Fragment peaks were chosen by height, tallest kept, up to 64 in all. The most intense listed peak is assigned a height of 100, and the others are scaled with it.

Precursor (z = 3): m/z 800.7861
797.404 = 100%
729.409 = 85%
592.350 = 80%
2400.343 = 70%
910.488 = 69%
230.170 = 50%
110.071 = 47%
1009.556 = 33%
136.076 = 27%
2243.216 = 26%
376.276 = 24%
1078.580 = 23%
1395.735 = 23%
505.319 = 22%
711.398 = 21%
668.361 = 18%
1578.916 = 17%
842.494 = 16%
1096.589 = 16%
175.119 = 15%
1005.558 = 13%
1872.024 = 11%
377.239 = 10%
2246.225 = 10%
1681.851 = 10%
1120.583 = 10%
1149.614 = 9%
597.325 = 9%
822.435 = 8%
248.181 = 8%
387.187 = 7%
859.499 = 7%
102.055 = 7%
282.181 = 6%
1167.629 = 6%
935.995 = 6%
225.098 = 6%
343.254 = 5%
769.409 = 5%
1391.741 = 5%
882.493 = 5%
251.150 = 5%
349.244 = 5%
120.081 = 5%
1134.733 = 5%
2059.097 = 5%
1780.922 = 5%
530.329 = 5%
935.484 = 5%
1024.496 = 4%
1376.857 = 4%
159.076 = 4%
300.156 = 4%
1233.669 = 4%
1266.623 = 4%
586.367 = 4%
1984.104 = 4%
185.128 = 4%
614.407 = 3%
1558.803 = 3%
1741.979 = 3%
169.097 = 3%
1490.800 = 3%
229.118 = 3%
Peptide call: (tmt)-LSALYK(tmt)LESDYEILER
ID confidence: probable, 90%
Modifications: a TMT 6/10/11-plex tag on the N-terminus and a TMT 6/10/11-plex tag on K6
Elemental formula: C104[13C]8H180N22[15N]2O33
Precursor mass error: +0.5 ppm
Backbone bonds with an ion: 9 of 15
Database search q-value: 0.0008
Protein match: Isoleucine--tRNA ligase, cytoplasmic (IARS1, P41252)
Annotated peaks:
y1 175.119
y4 530.329
y6 822.435
y8 1024.496
y10 1266.623
b1 343.254
b4 614.407
b6 1134.733
b8 1376.857
b10 1578.916
b11 1741.979
b13 1984.104
precursor 2400.343
immonium E 102.055
immonium Y 136.076
whole tag 230.170

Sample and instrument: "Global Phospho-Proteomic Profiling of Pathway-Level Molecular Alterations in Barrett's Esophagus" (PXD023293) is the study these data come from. Biological source: Homo sapiens. Recorded for this sample: material: esophageal biopsy; multiplexed: Barrett's esophagus, paired adjacent normal and non-Barrett's control biopsies. The peptides result from digestion with trypsin. The mass spectrometer was Q Exactive HF-X. The peak lists were processed by MaxQuant, which moves fragments of known charge to their 1+ m/z.